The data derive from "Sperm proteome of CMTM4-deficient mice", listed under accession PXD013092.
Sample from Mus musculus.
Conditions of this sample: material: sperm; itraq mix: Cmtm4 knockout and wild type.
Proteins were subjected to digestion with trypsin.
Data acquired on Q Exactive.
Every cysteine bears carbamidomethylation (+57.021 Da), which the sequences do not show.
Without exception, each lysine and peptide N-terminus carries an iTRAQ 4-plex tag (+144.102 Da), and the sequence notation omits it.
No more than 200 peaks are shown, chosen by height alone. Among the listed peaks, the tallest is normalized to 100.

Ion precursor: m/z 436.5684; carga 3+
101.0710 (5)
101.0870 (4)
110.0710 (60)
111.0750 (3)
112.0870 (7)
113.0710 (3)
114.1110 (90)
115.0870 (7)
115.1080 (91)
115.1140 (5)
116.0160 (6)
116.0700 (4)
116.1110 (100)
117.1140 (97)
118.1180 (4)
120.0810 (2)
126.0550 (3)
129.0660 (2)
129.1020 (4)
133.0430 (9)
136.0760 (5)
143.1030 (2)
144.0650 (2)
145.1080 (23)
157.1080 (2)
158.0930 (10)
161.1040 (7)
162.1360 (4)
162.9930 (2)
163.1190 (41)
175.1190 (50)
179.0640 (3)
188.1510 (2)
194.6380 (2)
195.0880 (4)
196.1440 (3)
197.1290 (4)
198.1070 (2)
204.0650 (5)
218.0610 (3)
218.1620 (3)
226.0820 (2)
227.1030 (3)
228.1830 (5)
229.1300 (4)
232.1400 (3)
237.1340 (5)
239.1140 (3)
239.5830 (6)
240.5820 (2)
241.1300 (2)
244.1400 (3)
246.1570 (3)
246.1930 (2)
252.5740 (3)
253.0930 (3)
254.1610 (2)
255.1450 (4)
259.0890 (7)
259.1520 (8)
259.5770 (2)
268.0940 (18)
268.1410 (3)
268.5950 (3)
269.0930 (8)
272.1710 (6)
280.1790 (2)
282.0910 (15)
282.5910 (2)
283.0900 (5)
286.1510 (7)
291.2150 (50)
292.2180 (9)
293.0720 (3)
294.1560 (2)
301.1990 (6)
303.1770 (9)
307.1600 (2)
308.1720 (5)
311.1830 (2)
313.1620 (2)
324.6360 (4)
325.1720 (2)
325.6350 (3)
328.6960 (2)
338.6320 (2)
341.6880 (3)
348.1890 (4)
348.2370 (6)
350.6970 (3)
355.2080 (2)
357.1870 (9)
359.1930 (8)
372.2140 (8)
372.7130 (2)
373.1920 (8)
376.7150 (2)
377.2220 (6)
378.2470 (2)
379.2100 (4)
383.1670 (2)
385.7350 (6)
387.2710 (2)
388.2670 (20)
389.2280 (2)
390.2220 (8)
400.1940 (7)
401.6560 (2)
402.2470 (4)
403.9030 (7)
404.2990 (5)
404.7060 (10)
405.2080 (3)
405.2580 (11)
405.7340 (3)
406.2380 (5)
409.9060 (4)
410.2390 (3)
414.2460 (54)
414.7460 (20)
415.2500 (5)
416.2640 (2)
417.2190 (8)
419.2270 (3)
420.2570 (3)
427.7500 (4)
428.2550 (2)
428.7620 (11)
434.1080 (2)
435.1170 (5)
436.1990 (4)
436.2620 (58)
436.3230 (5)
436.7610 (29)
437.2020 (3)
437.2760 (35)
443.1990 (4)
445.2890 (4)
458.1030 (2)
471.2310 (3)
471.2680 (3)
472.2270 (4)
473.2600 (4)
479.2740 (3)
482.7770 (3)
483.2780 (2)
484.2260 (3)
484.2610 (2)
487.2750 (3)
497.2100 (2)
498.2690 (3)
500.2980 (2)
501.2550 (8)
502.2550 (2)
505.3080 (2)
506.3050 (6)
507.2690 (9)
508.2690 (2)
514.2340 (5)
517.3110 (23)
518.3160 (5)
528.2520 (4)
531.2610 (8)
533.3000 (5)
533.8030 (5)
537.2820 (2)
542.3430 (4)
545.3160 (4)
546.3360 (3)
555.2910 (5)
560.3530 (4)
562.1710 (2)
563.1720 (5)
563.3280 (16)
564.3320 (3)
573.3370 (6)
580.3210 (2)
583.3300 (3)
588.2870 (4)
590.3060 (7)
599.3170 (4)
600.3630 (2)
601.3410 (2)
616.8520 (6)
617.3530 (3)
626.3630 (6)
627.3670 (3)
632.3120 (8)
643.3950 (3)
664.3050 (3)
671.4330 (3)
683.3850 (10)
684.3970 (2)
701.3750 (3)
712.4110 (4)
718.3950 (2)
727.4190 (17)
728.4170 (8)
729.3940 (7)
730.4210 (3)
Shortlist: {"YAQTHGTGGK": "almost certain, 99%"}
Formula: C51[13C]6H90N16[15N]2O17 | Calculated mass: 1306.6873 Da | Precursor mass error: -3.0 ppm | Bond coverage: 9 of 9 | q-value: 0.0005 | Protein: Methionine synthase (Mtr, A6H5Y3) | Location: 637-646 | Species: Mus musculus | Observed mass: 1306.683 Da
Matched peaks: imm. Q 101.0710 | imm. H 110.0710 | imm. H M+1 111.0750 | tag reporter 114.1110 | tag reporter 115.1080 | tag reporter 115.1140 | tag reporter 116.1110 | tag reporter 117.1140 | tag reporter M+1 118.1180 | imm. Y 136.0760 | intact tag 145.1080 | a1 280.1790 | y1 291.2150 | y1 M+1 292.2180 | b1 308.1720 | y6-18^2+ 341.6880 | y2 348.2370 | y6^2+ 350.6970 | b5^2+ 373.1920 | b2 379.2100 | y3 405.2580 | b8-17^2+ 472.2270 | a3 479.2740 | y4 506.3050 | b3 507.2690 | b3 M+1 508.2690 | y5-18 545.3160 | y5 563.3280 | y5 M+1 564.3320 | b4-18 590.3060